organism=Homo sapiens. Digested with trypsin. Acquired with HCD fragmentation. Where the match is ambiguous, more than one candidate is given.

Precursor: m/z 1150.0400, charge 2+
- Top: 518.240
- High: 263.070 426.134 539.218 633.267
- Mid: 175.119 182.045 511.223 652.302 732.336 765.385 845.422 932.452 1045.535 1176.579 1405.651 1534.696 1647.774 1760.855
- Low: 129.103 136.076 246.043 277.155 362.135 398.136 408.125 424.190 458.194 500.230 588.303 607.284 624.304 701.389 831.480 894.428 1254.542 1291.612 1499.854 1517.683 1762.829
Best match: DM(ox)YLILENDMLSLVDPMDR - 99%
PTMs: oxidation on M2 | Error: +3.2 ppm | Protein: Amyloid beta precursor protein binding family B member 2 (APBB2, Q92870) | Position in protein: 469-487 | Taxon: Homo sapiens | Observed mass: 2298.065 Da | Order taken from the database: D1-M2, P16-D18
Identified fragments: y1+ 175.119, y4+ 518.240, y5+ 633.267, y6+ 732.336, y7+ 845.422, y8+ 932.452, y9+ 1045.535, y10+ 1176.579, y11+ 1291.612, y12+ 1405.651, y13+ 1534.696, y14+ 1647.774, y15+ 1760.855, b2+ 263.070, b3+ 426.134, b4+ 539.218, b5+ 652.302, b6+ 765.385, b7+ 894.428, b10+ 1254.542, y4-H2O+ 500.230, b3-CH4SO+ 362.135, b3-H2O+ 408.125, b5-CH4SO+ 588.303, b6-CH4SO+ 701.389, a3+ 398.136, a4+ 511.223, a5+ 624.304, internal YL 277.155, internal M(ox)YL 424.190, Imm-Y 136.076